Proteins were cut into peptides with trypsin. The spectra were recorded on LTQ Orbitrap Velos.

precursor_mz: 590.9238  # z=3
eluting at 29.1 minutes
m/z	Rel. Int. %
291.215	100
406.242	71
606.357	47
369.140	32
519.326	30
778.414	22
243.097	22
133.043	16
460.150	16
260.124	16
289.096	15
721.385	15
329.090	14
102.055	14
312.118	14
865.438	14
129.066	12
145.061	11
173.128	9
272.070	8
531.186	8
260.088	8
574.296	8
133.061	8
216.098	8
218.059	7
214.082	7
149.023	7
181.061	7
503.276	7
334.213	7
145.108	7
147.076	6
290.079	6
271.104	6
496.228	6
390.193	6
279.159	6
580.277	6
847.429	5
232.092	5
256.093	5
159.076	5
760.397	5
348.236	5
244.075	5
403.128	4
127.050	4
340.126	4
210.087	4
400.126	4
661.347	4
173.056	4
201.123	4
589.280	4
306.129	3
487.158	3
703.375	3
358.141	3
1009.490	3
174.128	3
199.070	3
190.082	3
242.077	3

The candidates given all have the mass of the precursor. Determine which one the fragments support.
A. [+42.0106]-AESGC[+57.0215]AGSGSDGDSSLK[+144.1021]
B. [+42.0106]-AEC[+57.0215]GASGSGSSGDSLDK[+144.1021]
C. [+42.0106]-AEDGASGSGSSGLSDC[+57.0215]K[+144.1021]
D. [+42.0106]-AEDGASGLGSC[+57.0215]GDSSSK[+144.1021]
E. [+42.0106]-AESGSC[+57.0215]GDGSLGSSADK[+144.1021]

B, that is, [+42.0106]-AEC[+57.0215]GASGSGSSGDSLDK[+144.1021].

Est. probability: 0.99
Annotation: 291.215 (y1), 406.242 (y2), 519.326 (y3), 606.357 (y4), 721.385 (y5), 778.414 (y6), 865.438 (y7), 1009.490 (y9), 243.097 (b2), 403.128 (b3), 460.150 (b4), 531.186 (b5), 703.375 (y5-H2O), 760.397 (y6-H2O), 847.429 (y7-H2O), 127.050 (internal-SG-H2O), 129.066 (internal-GA), 145.061 (internal-SG), 159.076 (internal-AS), 173.056 (internal-GD), 173.128 (internal-SL-CO), 201.123 (internal-SL), 214.082 (internal-SGS-H2O), 216.098 (internal-GAS), 218.059 (internal-C[+57.0215]G), 232.092 (internal-SGS), 242.077 (internal-SGD-H2O), 260.088 (internal-SGD), 272.070 (internal-EC[+57.0215]-H2O), 289.096 (internal-C[+57.0215]GA), 290.079 (internal-EC[+57.0215]), 102.055 (imm E), 133.043 (imm C(cam)), 145.108 (intact tag)